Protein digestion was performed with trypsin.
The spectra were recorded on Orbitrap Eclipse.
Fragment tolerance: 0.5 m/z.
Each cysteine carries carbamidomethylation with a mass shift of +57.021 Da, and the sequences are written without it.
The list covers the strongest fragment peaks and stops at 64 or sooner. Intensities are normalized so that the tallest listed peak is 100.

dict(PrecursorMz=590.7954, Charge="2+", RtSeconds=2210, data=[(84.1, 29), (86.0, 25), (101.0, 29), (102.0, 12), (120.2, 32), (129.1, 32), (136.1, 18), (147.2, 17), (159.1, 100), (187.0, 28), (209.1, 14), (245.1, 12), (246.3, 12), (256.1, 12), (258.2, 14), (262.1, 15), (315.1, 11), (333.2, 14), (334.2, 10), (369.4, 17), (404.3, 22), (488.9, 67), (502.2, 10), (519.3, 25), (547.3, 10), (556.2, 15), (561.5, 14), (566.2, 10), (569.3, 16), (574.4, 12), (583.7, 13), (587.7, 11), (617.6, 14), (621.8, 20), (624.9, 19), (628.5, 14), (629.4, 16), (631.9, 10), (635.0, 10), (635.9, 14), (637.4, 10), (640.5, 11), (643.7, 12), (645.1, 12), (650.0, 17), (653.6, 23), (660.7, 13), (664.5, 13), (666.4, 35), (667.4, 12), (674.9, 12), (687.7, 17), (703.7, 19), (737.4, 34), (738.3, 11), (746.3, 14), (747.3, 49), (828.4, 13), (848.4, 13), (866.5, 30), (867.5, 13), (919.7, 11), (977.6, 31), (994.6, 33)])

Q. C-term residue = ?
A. Lysine, symbol K.

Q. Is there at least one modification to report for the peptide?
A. No, nothing to report.

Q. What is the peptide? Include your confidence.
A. SVQEAFDASVK
How sure: 0.99

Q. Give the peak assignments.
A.
147.2	y1
246.3	y2
333.2	y3
404.3	y4
519.3	y5
666.4	y6
737.4	y7
369.4	y7(2+)
866.5	y8
994.6	y9
547.3	y10(2+)
187.0	b2
315.1	b3
848.4	b8
129.1	y1-H2O
488.9	y9-H2O(2+)
159.1	a2
120.2	F immonium
667.4	y6 13C
738.3	y7 13C
867.5	y8 13C

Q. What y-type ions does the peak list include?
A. y1, y2, y3, y4, y5, y6, y7, y8, y9 and y10.